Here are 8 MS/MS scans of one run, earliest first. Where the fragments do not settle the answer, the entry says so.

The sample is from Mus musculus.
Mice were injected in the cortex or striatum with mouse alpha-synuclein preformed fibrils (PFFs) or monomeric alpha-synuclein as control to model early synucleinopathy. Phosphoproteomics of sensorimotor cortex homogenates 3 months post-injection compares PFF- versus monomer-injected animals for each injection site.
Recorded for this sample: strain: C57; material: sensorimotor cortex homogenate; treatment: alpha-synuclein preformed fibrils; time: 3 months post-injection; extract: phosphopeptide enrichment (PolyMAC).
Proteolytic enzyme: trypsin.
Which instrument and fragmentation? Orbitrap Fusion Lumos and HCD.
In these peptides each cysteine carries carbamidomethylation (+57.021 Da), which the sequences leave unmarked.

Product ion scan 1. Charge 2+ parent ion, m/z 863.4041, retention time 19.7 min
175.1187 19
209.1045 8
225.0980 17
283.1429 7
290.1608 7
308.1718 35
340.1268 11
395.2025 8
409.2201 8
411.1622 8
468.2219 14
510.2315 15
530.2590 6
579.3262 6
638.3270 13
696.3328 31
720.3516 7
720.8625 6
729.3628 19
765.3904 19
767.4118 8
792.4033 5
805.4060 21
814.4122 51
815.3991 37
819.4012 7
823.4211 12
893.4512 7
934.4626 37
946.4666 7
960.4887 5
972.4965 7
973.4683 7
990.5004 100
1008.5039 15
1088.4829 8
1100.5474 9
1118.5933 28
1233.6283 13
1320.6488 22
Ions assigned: y_1 +R 175.12, y_3 +SF 409.22, y_5 +AV 579.33, y_7 +TS 767.41, y_10 +PGS(ph) 1088.48, b_3 +VAH 308.17, b_4 +S 395.20, b_5 +D 510.23, b_6 +K 638.33, b_8 +PG 792.40, y_9-H3PO4 893.45, y_10-H3PO4 990.50, y_11-H3PO4 1118.59, y_12-H3PO4 1233.63, y_13-H3PO4 1320.65, y_14-H3PO4++ 729.36, b_3-H2O 290.16, parent-H3PO4++ 814.41, int(AH) 209.10, int(HS) 225.10, int(HSD) 340.13, int(AHSD) 411.16, int(HSDK) 468.22
ID: VAHSDKPGS(ph)TSAVSFR
P(correct): 85%
Alternative assignments: VAHSDKPGSTS(ph)AVSFR, probability 10%
Calculated mass: 1724.7883 Da
Error: +3.1 ppm

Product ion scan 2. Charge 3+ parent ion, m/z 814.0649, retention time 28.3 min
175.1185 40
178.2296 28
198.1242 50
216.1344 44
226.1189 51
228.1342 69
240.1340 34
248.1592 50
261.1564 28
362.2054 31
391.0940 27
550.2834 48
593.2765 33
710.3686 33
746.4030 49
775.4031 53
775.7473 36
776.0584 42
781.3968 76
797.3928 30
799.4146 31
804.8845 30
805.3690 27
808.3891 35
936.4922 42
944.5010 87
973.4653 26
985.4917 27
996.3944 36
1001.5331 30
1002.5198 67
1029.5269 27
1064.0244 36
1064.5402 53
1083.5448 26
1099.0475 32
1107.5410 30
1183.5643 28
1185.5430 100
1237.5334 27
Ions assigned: y_2 +TK 248.16, y_3 +N 362.21, y_5 +ST 550.28, y_7 +PV 746.40, y_9 +PT 944.50, y_18++ 936.49, y_20++ +AD 1029.53, b_2 +KS 216.13, y_19-NH3++ 985.49, y_21-H3PO4++ 1064.02, y_22-H3PO4++ 1107.54, b_2-H2O 198.12, b_10-H3PO4 973.47, b_12-H2O 1237.53, parent-H3PO4+++ 781.40, parent-NH3+++ 808.39
ID: KSS(ph)ADSTSARPSQIPTPVSTNTK
P(correct): 65%
Alternative assignments: KS(ph)SADSTSARPSQIPTPVSTNTK, probability 20%

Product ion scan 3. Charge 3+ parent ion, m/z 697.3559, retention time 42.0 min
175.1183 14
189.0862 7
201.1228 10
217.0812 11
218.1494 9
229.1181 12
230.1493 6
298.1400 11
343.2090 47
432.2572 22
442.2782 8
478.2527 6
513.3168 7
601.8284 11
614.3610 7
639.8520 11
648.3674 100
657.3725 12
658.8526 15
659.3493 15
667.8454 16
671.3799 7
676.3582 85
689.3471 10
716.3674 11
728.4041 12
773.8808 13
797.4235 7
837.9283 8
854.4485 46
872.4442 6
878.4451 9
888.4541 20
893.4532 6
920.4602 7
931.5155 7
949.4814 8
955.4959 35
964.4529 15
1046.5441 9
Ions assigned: y_2 +AK 218.15, y_8 893.45, y_12++ 658.85, b_2 +DT 217.08, y_2-NH3 201.12, b_3-H2O 298.14, a_2 189.09, y_12++ iso1 659.35
ID: DTVTKDNGIRPSSLEQMAK
P(correct): 60%

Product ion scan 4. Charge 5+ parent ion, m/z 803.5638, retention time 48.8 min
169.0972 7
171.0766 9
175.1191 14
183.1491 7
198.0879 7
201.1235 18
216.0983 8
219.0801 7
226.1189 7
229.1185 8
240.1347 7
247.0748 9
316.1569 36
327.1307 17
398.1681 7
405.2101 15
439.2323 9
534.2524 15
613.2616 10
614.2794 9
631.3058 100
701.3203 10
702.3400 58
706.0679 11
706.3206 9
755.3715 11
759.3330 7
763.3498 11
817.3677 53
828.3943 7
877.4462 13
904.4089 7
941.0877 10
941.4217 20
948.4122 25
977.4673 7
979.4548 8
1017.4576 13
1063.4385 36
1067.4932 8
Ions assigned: y_1 +R 175.12, b_2 +(ac)-AG 171.08, b_5 +YLS 534.25, b_6 +P 631.31, b_7 +A 702.34, b_10 +AYM 1067.49, y_7-H2O 977.47, b_8-H2O 755.37, int(PAA) 240.13
ID: (ac)-AGYLSPAAYMYVEEQEY(ph)LQAYEDVLERYKDER
P(correct): 15%
Alternative assignments: (ac)-AGYLSPAAYMYVEEQEYLQAY(ph)EDVLERYKDER, probability 15%; (ac)-AGYLSPAAYMYVEEQEYLQAYEDVLERY(ph)KDER, probability 10%; (ac)-AGYLSPAAYMY(ph)VEEQEYLQAYEDVLERYKDER, probability 10%

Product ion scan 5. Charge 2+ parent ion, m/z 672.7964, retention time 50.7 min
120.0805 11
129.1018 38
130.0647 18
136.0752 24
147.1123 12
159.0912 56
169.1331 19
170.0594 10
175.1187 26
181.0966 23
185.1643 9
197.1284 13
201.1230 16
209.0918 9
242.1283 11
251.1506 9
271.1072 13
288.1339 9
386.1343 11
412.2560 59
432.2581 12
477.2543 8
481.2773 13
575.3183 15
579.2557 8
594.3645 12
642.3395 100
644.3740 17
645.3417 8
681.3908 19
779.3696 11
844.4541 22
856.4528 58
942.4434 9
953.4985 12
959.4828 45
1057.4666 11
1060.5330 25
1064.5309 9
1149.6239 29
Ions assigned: y_1 +K 147.11, y_4 +PPA 412.26, y_5 +S(ph) 579.26, y_7 +SL 779.37, y_8 +Y 942.44, y_9 +D 1057.47, b_2 +WT 288.13, y_1-H2O 129.10, y_2-NH3 201.12, y_5-H3PO4 481.28, y_6-H3PO4 594.36, y_7-H3PO4 681.39, y_8-H3PO4 844.45, y_9-H3PO4 959.48, y_10-H3PO4 1060.53, immonium Y 136.08, immonium W 159.09
ID: WTDYSLS(ph)PPAK
P(correct): 99%
Calculated mass: 1343.5799 Da
Error: -1.2 ppm

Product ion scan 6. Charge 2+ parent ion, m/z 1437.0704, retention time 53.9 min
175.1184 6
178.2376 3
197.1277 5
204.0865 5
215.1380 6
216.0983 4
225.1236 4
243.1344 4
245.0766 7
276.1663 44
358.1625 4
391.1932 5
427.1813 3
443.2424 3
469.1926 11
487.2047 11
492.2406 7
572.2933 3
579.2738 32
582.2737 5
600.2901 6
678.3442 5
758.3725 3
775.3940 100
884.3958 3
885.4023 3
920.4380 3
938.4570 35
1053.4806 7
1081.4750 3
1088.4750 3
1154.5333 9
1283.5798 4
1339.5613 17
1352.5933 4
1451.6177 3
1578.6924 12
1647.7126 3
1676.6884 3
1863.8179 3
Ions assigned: y_1 +R 175.12, y_2 +T 276.17, y_3 +D 391.19, y_4 +T 492.24, y_5 +S 579.27, y_6 +V 678.34, y_7 +P 775.39, y_8 +Y 938.46, y_9 +D 1053.48, y_10 +T 1154.53, y_11 +E 1283.58, y_14 +PES(ph) 1676.69, b_2 +EI 243.13, b_4 +ED 487.20, b_5 +L 600.29, y_7-NH3 758.37, y_8-H2O 920.44, y_12-H3PO4 1352.59, y_14-H3PO4 1578.69, b_2-H2O 225.12, b_4-H2O 469.19, b_5-H2O 582.27, b_8-H2O 884.40, a_2 215.14, a_5 572.29, int(PV) 197.13, int(SQ) 216.10, int(ED) 245.08, int(IED) 358.16
ID: EIEDLSQSQS(ph)PES(ph)ETDYPVSTDTR
P(correct): 65%
Alternative assignments: EIEDLSQS(ph)QSPES(ph)ETDYPVSTDTR, probability 20%; EIEDLS(ph)QSQSPES(ph)ETDYPVSTDTR, probability 15%

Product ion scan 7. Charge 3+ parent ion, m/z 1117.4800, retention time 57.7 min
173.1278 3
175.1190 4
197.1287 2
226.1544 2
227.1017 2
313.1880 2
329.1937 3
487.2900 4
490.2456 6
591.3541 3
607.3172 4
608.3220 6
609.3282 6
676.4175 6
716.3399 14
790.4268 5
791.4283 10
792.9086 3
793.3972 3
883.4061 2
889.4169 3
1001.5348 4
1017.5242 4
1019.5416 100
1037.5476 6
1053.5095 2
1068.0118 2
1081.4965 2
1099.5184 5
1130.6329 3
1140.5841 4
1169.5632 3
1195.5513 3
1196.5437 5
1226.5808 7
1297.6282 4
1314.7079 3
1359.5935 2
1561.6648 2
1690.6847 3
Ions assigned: y_1 +R 175.12, y_4 +PMS 490.25, y_6 +PE 716.34, y_10 1169.56, y_11 +G 1226.58, y_12 +A 1297.63
ID: (ac)-METAKDGEQS(ph)PSEASPSAQAGPENIPEPMSR
P(correct): 25%
Alternative assignments: (ac)-METAKDGEQSPSEAS(ph)PSAQAGPENIPEPMSR, probability 20%; (ac)-METAKDGEQSPSEASPS(ph)AQAGPENIPEPMSR, probability 5%

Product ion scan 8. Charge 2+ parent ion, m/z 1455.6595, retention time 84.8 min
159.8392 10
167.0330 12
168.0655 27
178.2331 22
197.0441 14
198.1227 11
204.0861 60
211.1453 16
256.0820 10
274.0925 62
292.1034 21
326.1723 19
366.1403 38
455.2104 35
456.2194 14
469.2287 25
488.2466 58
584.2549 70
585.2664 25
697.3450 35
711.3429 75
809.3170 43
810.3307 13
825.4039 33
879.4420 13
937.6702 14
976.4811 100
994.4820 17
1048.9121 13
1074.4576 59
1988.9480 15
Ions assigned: y_4 488.25, y_7 +PGS(ph) 809.32, y_10 +PPA 1074.46, b_3 +DPL 326.17, b_4 +E 455.21, b_5 +E 584.25, b_6 +I 697.35, b_7 +Q 825.40, y_7-H3PO4 711.34, y_9-H3PO4 879.44, y_10-H3PO4 976.48, y_19-H3PO4++ 994.48, int(PL) 211.15, int(PLEE) 469.23
ID: DPLEEIQPLNDLDESQPPAPGS(ph)PESR
P(correct): 90%
Calculated mass: 2909.2968 Da
Error: +2.6 ppm